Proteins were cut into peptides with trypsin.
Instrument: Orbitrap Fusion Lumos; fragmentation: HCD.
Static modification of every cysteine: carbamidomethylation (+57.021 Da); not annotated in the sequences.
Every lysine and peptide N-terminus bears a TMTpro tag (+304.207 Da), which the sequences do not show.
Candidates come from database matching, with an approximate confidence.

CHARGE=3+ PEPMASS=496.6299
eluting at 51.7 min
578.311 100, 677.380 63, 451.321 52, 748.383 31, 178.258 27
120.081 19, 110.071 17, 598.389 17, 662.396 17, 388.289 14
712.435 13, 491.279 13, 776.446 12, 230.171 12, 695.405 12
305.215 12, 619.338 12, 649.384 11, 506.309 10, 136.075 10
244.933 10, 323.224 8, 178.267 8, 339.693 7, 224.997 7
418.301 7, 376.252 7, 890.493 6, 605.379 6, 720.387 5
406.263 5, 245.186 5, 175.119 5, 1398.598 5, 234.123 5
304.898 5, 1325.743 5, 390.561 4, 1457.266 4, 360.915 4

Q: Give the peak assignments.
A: 451.32 [y(1)], 598.39 [y(2)], 712.44 [y(3)], 406.26 [b(1)], 578.31 [b(3)], 677.38 [b(4)], 776.45 [b(5)], 890.49 [b(6)], 695.41 [y(3)-NH3], 649.38 [a(4)], 120.08 [immonium F], 305.22 [cleaved tag]

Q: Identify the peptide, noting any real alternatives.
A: TGDVVNFK (prob. 99%)